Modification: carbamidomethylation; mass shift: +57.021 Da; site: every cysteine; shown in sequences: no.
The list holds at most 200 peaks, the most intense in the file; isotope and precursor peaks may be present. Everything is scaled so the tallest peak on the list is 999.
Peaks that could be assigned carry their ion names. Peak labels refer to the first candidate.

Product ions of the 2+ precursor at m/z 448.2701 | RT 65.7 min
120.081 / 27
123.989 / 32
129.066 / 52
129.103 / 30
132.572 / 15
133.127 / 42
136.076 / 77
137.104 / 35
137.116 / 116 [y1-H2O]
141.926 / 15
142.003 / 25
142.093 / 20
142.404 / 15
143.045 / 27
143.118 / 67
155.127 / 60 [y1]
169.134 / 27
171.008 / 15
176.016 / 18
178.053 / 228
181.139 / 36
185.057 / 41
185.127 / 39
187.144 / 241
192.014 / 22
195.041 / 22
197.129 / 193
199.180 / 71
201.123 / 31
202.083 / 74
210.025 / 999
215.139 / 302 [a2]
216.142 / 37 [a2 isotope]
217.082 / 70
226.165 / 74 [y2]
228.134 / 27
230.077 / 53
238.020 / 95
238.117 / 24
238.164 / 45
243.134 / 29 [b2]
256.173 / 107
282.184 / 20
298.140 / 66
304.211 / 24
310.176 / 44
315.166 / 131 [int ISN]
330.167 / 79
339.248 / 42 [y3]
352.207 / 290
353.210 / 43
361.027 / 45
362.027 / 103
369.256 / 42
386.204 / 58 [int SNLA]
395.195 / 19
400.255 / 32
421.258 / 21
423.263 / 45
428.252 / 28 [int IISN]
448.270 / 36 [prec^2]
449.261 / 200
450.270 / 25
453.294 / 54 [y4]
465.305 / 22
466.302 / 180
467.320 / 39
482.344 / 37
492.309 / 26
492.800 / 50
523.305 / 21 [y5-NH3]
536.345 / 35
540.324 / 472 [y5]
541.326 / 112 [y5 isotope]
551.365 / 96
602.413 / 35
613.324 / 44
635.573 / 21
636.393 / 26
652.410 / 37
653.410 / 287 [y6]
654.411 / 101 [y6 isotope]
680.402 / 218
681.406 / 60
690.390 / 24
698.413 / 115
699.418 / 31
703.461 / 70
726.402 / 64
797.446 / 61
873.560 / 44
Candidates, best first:
- EIISNLAK[+8.0142], 0.99
Modified residues: a heavy SILAC label on K8; Chemical formula: C33[13C]6H70N8[15N]2O13; Calculated monoisotopic mass: 894.5266 Da; Mass error: -1.0 ppm; Explained intensity: 27%; Backbone bonds with an ion: 6 of 7; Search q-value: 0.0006

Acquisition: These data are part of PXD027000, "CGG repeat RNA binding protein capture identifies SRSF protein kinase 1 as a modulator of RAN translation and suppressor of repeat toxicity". Sample organism: Homo sapiens. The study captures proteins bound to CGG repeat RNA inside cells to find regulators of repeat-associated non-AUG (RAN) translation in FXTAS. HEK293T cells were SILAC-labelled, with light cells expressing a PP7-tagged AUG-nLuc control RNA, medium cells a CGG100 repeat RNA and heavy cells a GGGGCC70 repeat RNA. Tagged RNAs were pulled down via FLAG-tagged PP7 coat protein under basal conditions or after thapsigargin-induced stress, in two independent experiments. Digestion protease: trypsin. How were the spectra acquired? On Orbitrap Fusion, using HCD.